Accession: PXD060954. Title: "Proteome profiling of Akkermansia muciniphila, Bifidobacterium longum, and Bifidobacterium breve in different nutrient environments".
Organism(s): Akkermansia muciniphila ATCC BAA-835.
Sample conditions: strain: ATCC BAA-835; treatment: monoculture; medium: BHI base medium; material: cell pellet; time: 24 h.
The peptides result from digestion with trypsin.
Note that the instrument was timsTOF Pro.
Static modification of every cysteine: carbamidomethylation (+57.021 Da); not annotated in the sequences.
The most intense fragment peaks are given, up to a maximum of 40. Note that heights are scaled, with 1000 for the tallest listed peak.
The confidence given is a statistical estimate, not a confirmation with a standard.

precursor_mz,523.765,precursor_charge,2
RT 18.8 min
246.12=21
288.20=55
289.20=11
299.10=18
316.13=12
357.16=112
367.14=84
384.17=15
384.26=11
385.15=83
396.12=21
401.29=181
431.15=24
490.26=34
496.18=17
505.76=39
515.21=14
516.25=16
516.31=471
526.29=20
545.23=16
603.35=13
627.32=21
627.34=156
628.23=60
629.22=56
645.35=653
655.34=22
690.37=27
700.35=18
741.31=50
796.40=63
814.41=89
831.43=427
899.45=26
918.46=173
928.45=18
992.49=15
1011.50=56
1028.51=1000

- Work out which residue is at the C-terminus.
  R, arginine.

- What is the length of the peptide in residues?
  It contains 8 residues.

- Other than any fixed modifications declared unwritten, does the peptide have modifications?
  Nope.

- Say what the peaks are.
  288.20: y2
401.29: y3
516.31: y4
645.35: y5
831.43: y6
918.46: y7
384.26: y3-NH3
627.34: y5-H2O
814.41: y6-NH3
384.17: b3-H2O
385.15: b3-NH3
628.23: b5-H2O
629.22: b5-NH3
431.15: int. WED

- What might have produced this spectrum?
  QSWEDLIR
Est. probability: 99%

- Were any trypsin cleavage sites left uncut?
  No missed cleavages.

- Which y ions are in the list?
  y2, y3, y4, y5, y6 and y7.